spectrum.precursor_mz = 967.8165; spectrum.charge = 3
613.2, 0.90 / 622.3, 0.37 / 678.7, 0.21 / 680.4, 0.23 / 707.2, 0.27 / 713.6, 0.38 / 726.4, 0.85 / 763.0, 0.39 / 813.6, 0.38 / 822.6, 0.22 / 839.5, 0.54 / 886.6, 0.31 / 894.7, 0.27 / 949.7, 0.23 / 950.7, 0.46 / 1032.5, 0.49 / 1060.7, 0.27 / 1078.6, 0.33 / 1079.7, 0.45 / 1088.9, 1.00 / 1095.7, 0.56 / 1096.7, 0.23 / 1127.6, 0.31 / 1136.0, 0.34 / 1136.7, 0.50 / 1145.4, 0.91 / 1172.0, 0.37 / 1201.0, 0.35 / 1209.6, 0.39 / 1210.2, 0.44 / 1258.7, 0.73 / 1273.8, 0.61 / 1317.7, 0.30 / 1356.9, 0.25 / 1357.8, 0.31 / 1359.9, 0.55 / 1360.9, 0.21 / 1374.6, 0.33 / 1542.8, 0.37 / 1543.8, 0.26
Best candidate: AILYHNTEGEDISVTYQQLIEQSNK[+8.0142], near certain
PTMs: a heavy SILAC label on K25; Formula: C120[13C]6H197N31[15N]2O45; Error: -0.2 ppm; Intensity explained: 60%; From protein: Putative long chain fatty acid-CoA ligase VraA (NWMN_2506, A0A0H3KAL4); Protein's organism: Staphylococcus aureus; Residues whose order the peaks leave open: A1-D11, S13-V14, S23-N24
Identified fragments:
y5	613.2
b11^2	622.3
b12^2	678.7
y11^2	680.4
b13-H2O^2	713.6
y6	726.4
b15^2	822.6
y7	839.5
y8-H2O	949.7
b18^2	1032.5
b19^2	1088.9
y9	1095.7
y9 isotope	1096.7
b20^2	1145.4
b21^2	1209.6
y10	1258.7
b22^2	1273.8
b12	1356.9
b24^2	1374.6
b14	1542.8
b14 isotope	1543.8

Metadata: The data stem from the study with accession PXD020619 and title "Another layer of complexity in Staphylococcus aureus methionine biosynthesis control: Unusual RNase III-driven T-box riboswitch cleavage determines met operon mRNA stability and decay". organism=Staphylococcus aureus subsp. aureus str. Newman. Proteins were cut into peptides with trypsin. Fragmentation | CID. Fragments were measured at unit resolution, so match them within 0.5 m/z.